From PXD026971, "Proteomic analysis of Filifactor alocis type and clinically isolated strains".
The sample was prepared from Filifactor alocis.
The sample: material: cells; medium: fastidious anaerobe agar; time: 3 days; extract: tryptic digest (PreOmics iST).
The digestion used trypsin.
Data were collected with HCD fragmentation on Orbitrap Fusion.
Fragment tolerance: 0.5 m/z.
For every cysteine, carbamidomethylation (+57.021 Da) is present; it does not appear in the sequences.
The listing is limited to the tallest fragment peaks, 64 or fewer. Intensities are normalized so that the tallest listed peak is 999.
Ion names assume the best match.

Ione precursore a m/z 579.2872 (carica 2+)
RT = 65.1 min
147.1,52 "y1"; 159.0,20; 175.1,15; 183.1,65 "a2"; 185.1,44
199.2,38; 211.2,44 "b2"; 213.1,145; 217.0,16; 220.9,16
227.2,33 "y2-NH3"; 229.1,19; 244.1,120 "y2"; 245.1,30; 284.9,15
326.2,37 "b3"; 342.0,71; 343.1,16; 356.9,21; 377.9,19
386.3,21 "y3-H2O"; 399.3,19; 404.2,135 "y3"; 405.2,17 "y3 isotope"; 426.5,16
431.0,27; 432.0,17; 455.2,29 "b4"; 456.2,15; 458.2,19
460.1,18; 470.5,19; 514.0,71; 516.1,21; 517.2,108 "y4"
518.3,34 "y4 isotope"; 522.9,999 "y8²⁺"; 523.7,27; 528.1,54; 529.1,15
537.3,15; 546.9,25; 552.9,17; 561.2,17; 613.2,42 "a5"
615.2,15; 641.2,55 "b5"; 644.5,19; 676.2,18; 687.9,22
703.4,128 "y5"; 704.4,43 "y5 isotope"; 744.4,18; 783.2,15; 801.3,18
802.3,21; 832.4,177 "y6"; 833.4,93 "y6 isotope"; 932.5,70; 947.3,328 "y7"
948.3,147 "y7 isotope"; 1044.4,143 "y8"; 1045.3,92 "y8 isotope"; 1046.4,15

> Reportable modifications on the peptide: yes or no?
No, none.

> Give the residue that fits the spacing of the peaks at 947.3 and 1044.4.
Taking the difference yields 97.1, in agreement with proline (P), residue mass 97.1.

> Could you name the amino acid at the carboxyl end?
The residue is lysine (K).

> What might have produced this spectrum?
LPDEWICPK
Confidence: near certain

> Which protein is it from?
Rubredoxin (HMPREF0389_01462, D6GTM4), residues 617 to 625.

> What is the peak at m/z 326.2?
At m/z 326.2: b3, corresponding to the first 3 residues (LPD), charge 1+.

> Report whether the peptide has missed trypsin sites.
None.